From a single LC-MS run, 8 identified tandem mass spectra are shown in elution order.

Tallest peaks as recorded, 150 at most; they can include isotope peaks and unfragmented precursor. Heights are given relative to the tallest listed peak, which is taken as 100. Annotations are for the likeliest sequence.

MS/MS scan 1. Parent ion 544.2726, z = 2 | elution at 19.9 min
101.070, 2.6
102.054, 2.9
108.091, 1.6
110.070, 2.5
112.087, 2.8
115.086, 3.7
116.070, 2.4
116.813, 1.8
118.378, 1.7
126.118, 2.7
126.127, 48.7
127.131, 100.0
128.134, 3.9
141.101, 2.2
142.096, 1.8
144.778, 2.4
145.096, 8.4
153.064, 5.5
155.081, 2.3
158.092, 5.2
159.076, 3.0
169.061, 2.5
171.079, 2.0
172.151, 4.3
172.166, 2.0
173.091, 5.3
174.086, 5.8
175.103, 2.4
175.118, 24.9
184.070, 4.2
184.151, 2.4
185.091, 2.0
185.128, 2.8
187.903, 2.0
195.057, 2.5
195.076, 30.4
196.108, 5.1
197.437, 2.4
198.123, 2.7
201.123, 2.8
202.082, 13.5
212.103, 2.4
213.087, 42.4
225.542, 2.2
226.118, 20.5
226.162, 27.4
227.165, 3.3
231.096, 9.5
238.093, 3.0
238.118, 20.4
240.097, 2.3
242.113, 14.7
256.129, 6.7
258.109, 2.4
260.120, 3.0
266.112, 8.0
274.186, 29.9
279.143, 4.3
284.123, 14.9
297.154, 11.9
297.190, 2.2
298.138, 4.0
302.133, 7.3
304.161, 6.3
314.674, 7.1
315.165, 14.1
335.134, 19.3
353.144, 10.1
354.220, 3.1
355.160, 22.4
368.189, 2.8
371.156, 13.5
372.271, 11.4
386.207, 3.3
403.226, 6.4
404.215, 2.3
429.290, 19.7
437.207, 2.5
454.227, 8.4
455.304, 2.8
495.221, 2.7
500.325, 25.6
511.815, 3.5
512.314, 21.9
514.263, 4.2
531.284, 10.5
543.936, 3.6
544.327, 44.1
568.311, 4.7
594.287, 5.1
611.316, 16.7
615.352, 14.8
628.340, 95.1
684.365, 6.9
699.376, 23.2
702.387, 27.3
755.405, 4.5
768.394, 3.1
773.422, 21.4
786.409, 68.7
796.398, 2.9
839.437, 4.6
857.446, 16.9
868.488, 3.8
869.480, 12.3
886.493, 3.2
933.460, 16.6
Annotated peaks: 101.07 is Q immonium; 102.05 is a1; 112.09 is R-NH3 immonium; 158.09 is y1-NH3; 175.12 is y1; 213.09 is b2-H2O; 231.10 is b2; 238.12 is SAP-H2O internal; 256.13 is SAP internal; 274.19 is y2; 284.12 is b3-H2O; 297.15 is APQ internal; 302.13 is b3; 314.67 is y5(2+); 355.16 is PQE internal; 371.16 is b4-H2O; 386.21 is y3-NH3; 403.23 is y3; 454.23 is PQEV internal; 514.26 is y4-NH3; 531.28 is y4; 611.32 is y5-NH3; 628.34 is y5; 699.38 is y6; 768.39 is y7-H2O; 786.41 is y7; 839.44 is y8-H2O; 857.45 is y8
Plausible peptides: {"[Acetyl]-STASAPQEVR": 0.99}
PTMs: acetylation on the N-terminus | Mass error: +0.1 ppm | Matched intensity: 41% | Order taken from the database: S1-T2

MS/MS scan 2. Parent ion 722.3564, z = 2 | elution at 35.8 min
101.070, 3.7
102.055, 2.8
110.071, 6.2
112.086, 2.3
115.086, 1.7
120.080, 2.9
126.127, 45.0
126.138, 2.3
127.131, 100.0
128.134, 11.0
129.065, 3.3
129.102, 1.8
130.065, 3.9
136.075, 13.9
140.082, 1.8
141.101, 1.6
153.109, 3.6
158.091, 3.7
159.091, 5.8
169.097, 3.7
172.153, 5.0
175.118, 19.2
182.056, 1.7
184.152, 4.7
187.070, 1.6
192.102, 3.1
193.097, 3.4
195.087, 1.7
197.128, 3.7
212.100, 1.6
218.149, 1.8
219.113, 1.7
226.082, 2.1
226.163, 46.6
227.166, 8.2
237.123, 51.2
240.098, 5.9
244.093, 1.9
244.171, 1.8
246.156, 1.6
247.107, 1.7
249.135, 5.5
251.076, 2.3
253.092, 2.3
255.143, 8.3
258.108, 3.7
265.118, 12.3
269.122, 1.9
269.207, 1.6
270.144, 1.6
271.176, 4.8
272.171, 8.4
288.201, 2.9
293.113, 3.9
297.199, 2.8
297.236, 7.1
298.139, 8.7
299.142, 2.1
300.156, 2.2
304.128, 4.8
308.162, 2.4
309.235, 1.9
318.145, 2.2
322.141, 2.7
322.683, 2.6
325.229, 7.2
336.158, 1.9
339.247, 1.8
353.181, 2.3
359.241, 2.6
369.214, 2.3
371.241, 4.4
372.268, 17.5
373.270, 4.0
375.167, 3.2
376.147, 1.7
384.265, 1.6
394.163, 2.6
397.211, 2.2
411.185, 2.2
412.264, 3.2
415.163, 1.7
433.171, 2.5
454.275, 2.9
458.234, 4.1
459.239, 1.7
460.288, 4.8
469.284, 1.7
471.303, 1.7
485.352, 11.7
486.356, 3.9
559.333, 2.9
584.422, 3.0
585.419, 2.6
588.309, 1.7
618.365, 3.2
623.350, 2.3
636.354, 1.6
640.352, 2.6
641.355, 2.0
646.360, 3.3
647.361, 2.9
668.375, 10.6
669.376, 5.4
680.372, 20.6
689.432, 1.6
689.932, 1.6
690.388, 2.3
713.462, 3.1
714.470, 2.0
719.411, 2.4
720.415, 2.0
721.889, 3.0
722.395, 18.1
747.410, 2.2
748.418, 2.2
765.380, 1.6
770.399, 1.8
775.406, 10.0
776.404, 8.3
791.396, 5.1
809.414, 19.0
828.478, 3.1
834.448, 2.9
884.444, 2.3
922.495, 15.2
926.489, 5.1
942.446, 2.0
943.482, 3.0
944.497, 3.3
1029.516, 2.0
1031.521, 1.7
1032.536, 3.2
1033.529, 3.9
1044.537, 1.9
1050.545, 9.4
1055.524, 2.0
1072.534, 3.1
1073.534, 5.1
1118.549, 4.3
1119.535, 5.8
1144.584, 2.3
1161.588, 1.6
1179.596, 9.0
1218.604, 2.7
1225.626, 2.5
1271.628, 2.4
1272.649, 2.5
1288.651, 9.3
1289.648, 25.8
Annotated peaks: 101.07 is Q immonium; 102.06 is E immonium; 112.09 is R-NH3 immonium; 136.08 is Y immonium; 158.09 is y1-NH3; 175.12 is y1; 237.12 is a2; 247.11 is b2-H2O; 265.12 is b2; 271.18 is y2-NH3; 288.20 is y2; 300.16 is LEG internal; 304.13 is GYT-H2O internal; 322.14 is GYT internal; 359.24 is y3; 376.15 is b3-H2O; 394.16 is b3; 460.29 is y4; 623.35 is y5; 680.37 is y6; 791.40 is y7-H2O; 809.41 is y7; 922.50 is y8; 1032.54 is y9-H2O; 1033.53 is y9-NH3; 1050.55 is y9; 1161.59 is y10-H2O; 1179.60 is y10
Plausible peptides: {"TYEQLEGYTALR": 0.99}
PTMs: none | Mass error: -4.1 ppm | Matched intensity: 26% | Order taken from the database: T1-Y2

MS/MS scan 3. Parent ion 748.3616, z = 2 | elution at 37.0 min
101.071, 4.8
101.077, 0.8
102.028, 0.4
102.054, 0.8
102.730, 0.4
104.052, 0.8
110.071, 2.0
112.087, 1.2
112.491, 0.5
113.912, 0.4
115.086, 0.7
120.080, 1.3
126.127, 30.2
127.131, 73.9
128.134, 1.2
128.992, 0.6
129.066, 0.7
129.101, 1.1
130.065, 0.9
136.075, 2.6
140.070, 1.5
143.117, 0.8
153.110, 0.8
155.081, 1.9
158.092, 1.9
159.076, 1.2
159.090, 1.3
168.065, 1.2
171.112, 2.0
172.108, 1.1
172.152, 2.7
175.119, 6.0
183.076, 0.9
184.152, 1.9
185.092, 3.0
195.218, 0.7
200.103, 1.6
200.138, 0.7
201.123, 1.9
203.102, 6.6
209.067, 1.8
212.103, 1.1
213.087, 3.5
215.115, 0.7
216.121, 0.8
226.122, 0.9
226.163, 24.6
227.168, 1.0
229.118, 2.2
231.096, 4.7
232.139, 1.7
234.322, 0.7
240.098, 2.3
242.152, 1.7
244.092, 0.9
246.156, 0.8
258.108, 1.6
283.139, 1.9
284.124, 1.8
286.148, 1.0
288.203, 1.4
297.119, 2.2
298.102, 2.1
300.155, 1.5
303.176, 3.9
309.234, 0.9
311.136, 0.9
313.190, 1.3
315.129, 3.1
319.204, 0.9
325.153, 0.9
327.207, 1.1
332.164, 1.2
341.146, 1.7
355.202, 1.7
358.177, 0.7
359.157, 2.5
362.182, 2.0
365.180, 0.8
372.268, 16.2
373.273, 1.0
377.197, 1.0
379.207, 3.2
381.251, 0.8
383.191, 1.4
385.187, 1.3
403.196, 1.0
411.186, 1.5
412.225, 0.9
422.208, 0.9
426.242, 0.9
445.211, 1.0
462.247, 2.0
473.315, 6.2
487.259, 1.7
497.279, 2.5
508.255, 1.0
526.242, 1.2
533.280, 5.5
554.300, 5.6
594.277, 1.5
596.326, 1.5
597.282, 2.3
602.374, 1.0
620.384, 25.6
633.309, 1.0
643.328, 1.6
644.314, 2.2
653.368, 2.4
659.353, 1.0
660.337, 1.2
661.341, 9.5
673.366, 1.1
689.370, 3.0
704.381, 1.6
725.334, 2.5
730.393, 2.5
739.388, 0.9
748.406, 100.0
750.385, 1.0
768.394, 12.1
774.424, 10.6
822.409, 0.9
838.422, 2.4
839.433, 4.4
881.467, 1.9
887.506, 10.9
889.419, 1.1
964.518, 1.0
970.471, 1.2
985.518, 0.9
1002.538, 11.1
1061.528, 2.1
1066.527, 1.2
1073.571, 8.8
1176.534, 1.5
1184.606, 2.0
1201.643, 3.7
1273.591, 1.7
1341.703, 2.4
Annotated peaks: 101.07 is Q immonium; 102.05 is E immonium; 104.05 is M immonium; 112.09 is R-NH3 immonium; 120.08 is F immonium; 158.09 is y1-NH3; 175.12 is y1; 203.10 is a2; 213.09 is b2-H2O; 215.12 is y2-NH3; 231.10 is b2; 232.14 is y2; 341.15 is b3-H2O; 359.16 is b3; 362.18 is y3-NH3; 379.21 is y3; 462.25 is y4-CH4SO; 526.24 is y4; 533.28 is y5-CH4SO; 597.28 is y5; 633.31 is y11(2+); 661.34 is y6-CH4SO; 725.33 is y6; 774.42 is y7-CH4SO; 838.42 is y7; 887.51 is y8-CH4SO; 970.47 is b9; 1002.54 is y9-CH4SO; 1066.53 is y9; 1073.57 is y10-CH4SO
Plausible peptides: {"TEQADLLQAM[Oxidation]FGR": 0.90}
PTMs: oxidation on M10 | Mass error: -3.4 ppm | Matched intensity: 21% | Order taken from the database: T1-E2, D5-L6

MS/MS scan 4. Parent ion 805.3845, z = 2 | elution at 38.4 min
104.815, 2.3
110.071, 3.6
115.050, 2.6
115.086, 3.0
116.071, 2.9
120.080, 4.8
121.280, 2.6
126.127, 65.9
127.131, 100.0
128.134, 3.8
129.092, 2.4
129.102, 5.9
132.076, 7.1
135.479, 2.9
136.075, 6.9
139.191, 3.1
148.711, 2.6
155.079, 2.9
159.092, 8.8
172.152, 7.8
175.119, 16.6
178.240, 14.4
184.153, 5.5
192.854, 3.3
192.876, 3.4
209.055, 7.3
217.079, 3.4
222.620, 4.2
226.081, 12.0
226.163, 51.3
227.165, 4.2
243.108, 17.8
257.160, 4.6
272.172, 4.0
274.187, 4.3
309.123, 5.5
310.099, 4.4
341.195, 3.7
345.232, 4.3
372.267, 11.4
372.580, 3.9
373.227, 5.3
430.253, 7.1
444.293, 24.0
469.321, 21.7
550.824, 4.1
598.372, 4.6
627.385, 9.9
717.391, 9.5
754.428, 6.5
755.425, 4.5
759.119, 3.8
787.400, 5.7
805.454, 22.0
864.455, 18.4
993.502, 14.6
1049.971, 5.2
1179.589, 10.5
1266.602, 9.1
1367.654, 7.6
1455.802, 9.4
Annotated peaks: 120.08 is F immonium; 159.09 is W immonium; 175.12 is y1; 226.08 is b2-NH3; 243.11 is b2; 257.16 is y2-NH3; 274.19 is y2; 444.29 is y4; 717.39 is y7; 864.46 is y8; 993.50 is y9; 1179.59 is y10; 1266.60 is y11; 1367.65 is y12
Plausible peptides: {"NQTSWEFGTDAVVR": 0.99}
PTMs: none | Mass error: +0.8 ppm | Matched intensity: 26% | Order taken from the database: N1-Q2, G8-D10, A11-V12

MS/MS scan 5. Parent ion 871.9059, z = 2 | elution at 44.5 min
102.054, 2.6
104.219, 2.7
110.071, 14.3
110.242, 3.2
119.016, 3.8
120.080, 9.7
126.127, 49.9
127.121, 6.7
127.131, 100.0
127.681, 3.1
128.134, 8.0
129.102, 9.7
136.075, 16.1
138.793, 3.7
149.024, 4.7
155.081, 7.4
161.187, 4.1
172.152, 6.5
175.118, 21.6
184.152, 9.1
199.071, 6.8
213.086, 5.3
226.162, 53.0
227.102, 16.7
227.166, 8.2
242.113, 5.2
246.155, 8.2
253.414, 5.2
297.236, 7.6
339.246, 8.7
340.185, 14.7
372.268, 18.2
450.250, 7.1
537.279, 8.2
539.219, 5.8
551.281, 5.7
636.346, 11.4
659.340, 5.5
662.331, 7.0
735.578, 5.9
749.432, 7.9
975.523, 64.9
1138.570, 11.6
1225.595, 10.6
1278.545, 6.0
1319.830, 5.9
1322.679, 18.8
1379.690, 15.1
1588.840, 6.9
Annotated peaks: 102.05 is E immonium; 120.08 is F immonium; 136.08 is Y immonium; 175.12 is y1; 199.07 is b2-H2O; 242.11 is GPS internal; 246.16 is y2; 340.19 is PEL internal; 450.25 is y4; 537.28 is y5; 636.35 is y6; 749.43 is y7; 975.52 is y9; 1138.57 is y10; 1225.60 is y11; 1322.68 is y12; 1379.69 is y13
Plausible peptides: {"DTM[Oxidation]GPSYPELVSGFAR": 0.99}
PTMs: oxidation on M3 | Mass error: -0.5 ppm | Matched intensity: 37% | Order taken from the database: D1-M3, P8-E9, G13-F14

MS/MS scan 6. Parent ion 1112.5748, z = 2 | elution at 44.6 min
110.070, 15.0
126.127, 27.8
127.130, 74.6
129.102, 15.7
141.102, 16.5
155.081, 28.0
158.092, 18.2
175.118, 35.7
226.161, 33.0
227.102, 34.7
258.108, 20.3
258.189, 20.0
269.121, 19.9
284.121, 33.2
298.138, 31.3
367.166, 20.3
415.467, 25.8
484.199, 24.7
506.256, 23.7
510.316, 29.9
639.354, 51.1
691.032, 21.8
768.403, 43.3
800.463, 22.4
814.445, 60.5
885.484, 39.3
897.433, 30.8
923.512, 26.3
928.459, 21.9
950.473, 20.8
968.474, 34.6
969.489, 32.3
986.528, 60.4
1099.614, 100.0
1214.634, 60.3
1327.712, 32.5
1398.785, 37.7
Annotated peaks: 155.08 is GP internal; 158.09 is y1-NH3; 175.12 is y1; 227.10 is PE internal; 258.11 is AAD internal; 298.14 is PEA internal; 814.45 is y7; 885.48 is y8; 897.43 is b10; 969.49 is y9-NH3; 986.53 is y9; 1099.61 is y10; 1214.63 is y11; 1327.71 is y12; 1398.79 is y13
Plausible peptides: {"LATGPEAADAIDITAPISENVR": 0.90}
PTMs: none | Mass error: -1.5 ppm | Matched intensity: 50% | Order taken from the database: L1-D9, P16-V21

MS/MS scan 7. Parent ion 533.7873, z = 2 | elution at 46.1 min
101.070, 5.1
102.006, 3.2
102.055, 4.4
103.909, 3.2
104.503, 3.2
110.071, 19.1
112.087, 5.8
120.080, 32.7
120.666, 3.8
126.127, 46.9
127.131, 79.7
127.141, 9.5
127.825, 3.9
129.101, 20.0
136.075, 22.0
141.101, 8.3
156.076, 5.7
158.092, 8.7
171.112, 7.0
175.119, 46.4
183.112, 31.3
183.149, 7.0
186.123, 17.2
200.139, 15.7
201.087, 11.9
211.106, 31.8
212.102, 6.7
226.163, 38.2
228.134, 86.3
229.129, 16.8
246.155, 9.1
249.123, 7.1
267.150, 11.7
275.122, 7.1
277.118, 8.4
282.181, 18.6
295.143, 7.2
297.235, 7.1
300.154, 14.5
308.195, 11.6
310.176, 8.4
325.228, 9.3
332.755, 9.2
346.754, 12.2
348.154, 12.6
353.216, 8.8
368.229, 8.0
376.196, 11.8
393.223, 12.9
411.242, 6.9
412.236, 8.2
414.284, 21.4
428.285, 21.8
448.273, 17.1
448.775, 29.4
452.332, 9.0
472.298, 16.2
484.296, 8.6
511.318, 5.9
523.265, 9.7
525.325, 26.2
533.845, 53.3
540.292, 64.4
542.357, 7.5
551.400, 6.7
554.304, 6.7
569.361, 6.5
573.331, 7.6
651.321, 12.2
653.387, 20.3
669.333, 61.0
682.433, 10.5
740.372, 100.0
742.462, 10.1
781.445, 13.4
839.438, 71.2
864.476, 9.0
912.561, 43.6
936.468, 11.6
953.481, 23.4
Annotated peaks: 102.06 is E immonium; 112.09 is R-NH3 immonium; 120.08 is F immonium; 158.09 is y1-NH3; 171.11 is VA internal; 175.12 is y1; 200.14 is a2; 201.09 is AE internal; 211.11 is b2-NH3; 228.13 is b2; 229.13 is y2-NH3; 246.16 is y2; 249.12 is EF-CO internal; 267.15 is FF-CO internal; 277.12 is EF internal; 295.14 is FF internal; 300.15 is VAE internal; 310.18 is b3-NH3; 348.15 is AEF internal; 376.20 is y3-NH3; 393.22 is y3; 523.27 is y4-NH3; 540.29 is y4; 651.32 is y5-H2O; 669.33 is y5; 740.37 is y6; 839.44 is y7; 953.48 is y8
Plausible peptides: {"LNVAEFFAR": 0.99}
PTMs: none | Mass error: -0.6 ppm | Matched intensity: 47% | Order taken from the database: none

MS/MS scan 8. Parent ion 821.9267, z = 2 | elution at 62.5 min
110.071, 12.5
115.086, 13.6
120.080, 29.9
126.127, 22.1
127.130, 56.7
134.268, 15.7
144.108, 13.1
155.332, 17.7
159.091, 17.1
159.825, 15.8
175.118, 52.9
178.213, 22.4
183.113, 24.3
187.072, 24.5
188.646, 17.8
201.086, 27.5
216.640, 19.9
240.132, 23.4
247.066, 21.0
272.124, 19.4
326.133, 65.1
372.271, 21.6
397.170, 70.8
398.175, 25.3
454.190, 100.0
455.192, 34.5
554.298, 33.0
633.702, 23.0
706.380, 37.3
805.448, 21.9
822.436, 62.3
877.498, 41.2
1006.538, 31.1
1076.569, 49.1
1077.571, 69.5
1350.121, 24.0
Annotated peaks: 120.08 is F immonium; 175.12 is y1; 183.11 is a2; 187.07 is DA internal; 201.09 is AE internal; 272.12 is AEA internal; 326.13 is b3; 397.17 is b4; 398.18 is b4 isotope; 454.19 is b5; 455.19 is b5 isotope; 706.38 is y6; 805.45 is y7; 1076.57 is y10
Plausible peptides: {"[Gln->pyro-Glu]-QVDAGLAEAVLAFAER": 0.90}
PTMs: cyclisation to pyroglutamate on the N-terminus | Mass error: +1.6 ppm | Matched intensity: 49% | Order taken from the database: Q1-D3, A7-A9, L11-E15

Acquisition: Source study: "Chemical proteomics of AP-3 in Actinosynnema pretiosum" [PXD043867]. Sampled organism(s): Actinosynnema pretiosum. The study asks which proteins of the ansamitocin P-3 (AP-3) producer Actinosynnema pretiosum bind its own product. Cell lysates were photo-crosslinked with an AP-3-derived diazirine-alkyne probe (QG-YNE) or a control probe lacking AP-3 (dead-YNE), enriched on streptavidin, and compared by TMT 2-plex in three assays with different UV exposure times. Conditions of this sample: strain: ATCC 31280; material: mycelium cell lysate; genotype: wild type; extract: photoaffinity probe pull-down, streptavidin enrichment; tmt mix: dead-YNE control probe (126) and QG-YNE AP-3 probe (127). For digestion, trypsin was used. Instrument = Orbitrap Fusion Lumos; fragmentation = HCD.